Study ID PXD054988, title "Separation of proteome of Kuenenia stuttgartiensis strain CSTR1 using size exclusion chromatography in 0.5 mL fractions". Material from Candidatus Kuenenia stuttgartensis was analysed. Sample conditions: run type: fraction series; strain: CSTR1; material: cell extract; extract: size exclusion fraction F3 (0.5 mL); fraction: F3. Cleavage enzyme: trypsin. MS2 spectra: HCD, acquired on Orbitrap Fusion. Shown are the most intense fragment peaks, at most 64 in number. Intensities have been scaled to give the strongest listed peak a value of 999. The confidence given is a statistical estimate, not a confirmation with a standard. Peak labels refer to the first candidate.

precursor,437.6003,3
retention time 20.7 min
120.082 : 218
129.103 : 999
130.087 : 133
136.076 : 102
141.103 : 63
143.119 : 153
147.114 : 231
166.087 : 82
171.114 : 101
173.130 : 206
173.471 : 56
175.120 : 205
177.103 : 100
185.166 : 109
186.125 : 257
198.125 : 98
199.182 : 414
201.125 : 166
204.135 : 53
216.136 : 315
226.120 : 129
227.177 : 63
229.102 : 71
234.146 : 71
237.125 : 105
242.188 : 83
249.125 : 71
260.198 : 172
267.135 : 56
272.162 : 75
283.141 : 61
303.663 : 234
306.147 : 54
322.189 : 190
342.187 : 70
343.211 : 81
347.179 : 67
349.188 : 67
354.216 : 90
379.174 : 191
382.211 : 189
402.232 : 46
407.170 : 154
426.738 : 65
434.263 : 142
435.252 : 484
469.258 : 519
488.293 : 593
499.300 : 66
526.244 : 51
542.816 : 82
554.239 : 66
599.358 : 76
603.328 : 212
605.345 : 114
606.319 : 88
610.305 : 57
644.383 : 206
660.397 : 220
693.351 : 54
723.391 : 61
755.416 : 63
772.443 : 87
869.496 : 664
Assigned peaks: 147.114 = y1 +K, 260.198 = y2 +L, 488.293 = y4 +PM, 644.383 = y6 +GV, 772.443 = y7 +Q, 869.496 = y8 +P, 435.252 = y8(2+), 499.300 = y9(2+) +K, 542.816 = y10(2+) +S, 599.358 = y11(2+) +I, 227.177 = b2 +II, 129.103 = y1-18, 130.087 = y1-17, 242.188 = y2-18, 755.416 = y7-17, 426.738 = y8-17(2+), 199.182 = a2, 283.141 = int. PQG, 342.187 = int. PML, 354.216 = int. KPQ, 382.211 = int. PQGV, 610.305 = int. PQGVPM
Match: IISKPQGVPMLK (confidence 99%)
PTMs: none | Formula: C60H107N15O15S | Bonds covered: 9 of 11 | From protein: Pyruvoyl-dependent arginine decarboxylase AaxB (speA, Q1PZS9) | Observed mass: 1309.779 Da